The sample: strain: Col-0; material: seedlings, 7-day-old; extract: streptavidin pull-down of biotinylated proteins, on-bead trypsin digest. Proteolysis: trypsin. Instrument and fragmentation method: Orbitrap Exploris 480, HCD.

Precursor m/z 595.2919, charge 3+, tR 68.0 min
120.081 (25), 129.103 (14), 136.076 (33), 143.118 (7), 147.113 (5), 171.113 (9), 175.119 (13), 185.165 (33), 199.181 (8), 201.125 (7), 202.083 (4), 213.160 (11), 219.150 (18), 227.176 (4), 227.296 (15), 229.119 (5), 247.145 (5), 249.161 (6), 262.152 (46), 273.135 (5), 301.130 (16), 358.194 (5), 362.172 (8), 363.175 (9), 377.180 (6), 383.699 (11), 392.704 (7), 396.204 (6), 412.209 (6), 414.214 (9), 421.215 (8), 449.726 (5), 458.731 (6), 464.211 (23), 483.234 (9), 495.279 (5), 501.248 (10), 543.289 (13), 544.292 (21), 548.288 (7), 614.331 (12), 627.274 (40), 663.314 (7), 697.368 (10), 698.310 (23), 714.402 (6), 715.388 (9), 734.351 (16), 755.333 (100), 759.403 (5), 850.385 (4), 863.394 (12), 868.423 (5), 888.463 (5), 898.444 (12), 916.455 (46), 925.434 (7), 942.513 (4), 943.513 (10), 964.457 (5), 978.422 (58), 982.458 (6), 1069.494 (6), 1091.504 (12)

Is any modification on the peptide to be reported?
No.

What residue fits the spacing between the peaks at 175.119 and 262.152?
The gap comes to 87.033. The residue that fits is serine (S), residue mass 87.032.

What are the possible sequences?
HYLSLTSGGLGAYSDSR (confident)

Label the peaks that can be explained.
Imm-Y (136.08), int. GL-CO (143.12), int. GL (171.11), y(1) (175.12), int. LS (201.13), int. SGG (202.08), y(2) (262.15), a(2) (273.14), b(2) (301.13), b(6)++ (358.19), y(3) (377.18), b(7)-H2O++ (392.70), b(3)-H2O (396.20), b(3) (414.21), b(8)-H2O++ (421.22), b(9)-H2O++ (449.73), b(9)++ (458.73), y(4) (464.21), b(4)-H2O (483.23), b(4) (501.25), b(5) (614.33), y(5) (627.27), b(6)-H2O (697.37), y(6) (698.31), y(7) (755.33), y(8) (868.42), a(9) (888.46), b(9)-H2O (898.44), b(9) (916.46), y(9) (925.43), y(10)-H2O (964.46), y(10) (982.46), y(11) (1069.49)

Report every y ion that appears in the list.
y1, y2, y3, y4, y5, y6, y7, y8, y9, y10 and y11.

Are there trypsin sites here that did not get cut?
It has none.

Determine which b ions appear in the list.
b2, b3, b4, b5, b6 and b9.

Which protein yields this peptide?
Glutamate--glyoxylate aminotransferase 1 (GGAT1, Q9LR30), residues 91 to 107; the same sequence is also encoded elsewhere (other genes: 3).